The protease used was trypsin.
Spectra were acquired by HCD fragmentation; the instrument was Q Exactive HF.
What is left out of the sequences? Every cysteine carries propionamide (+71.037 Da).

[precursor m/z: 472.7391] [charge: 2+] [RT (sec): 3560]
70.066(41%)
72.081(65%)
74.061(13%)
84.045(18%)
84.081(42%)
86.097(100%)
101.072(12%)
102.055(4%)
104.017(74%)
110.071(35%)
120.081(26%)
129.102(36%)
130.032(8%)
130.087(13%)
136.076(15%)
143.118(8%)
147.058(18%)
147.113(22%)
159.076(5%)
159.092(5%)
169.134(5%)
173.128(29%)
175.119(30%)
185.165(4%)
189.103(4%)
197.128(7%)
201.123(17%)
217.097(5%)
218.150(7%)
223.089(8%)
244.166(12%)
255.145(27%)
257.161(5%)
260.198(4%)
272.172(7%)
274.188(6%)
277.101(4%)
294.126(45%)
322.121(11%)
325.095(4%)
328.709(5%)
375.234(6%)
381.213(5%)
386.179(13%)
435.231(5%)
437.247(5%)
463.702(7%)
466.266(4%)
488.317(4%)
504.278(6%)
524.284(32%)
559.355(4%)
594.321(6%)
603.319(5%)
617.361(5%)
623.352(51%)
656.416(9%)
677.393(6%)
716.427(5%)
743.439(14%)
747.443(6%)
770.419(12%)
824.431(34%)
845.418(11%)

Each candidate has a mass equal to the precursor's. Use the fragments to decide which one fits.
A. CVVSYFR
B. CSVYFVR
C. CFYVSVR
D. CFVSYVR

D: CFVSYVR.

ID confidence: 0.99
Ions assigned:
ion	m/z
V immonium	72.081
F immonium	120.081
Y immonium	136.076
a1	147.058
y1	175.119
y2-NH3	257.161
y2	274.188
a2	294.126
b2	322.121
y3	437.247
y4	524.284
y5	623.352
y6	770.419